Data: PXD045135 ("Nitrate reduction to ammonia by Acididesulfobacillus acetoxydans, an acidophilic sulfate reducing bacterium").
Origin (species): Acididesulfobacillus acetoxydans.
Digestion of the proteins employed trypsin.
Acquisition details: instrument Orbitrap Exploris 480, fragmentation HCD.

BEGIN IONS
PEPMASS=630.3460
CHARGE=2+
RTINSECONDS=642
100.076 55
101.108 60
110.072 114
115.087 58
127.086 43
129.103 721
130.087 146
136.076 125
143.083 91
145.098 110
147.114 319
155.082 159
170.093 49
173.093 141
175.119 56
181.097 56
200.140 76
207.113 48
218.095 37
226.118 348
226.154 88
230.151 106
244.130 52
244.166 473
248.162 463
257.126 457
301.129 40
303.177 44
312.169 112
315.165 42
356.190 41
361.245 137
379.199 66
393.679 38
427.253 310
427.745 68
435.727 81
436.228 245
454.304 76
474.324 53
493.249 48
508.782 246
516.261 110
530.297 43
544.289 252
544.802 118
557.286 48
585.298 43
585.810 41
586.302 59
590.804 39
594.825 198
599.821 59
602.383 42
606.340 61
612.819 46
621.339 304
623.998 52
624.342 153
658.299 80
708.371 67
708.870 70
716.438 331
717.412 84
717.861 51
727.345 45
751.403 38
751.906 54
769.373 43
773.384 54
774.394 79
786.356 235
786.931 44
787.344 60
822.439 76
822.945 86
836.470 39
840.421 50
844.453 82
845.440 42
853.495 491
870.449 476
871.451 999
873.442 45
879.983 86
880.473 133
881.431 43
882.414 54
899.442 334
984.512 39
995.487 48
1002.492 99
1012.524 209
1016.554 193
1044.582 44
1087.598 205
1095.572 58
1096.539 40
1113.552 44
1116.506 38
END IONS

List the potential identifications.
ATAYHNQLLTK - 99%

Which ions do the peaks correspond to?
{"immonium K": 101.108, "immonium H": 110.072, "y1-H2O": 129.103, "y1-NH3": 130.087, "immonium Y": 136.076, "a2": 145.098, "y1": 147.114, "b2-H2O": 155.082, "b2": 173.093, "b3-H2O": 226.118, "y2-H2O": 230.151, "b3": 244.130, "y2": 248.162, "int(YH)": 301.129, "y3": 361.245, "b7^2": 393.679, "y7^2": 427.253, "y4": 474.324, "y8^2": 508.782, "b10^2": 557.286, "y10-H2O^2": 585.810, "y10-NH3^2": 586.302, "y10^2": 594.825, "y5": 602.383, "parent-H2O^2": 621.339, "b6": 658.299, "y6": 716.438, "b7": 786.356, "y7-NH3": 836.470, "y7": 853.495, "b8-H2O": 881.431, "b8-NH3": 882.414, "b8": 899.442, "b9-NH3": 995.487, "b9": 1012.524, "y8": 1016.554, "y9": 1087.598, "b10-H2O": 1095.572, "b10-NH3": 1096.539}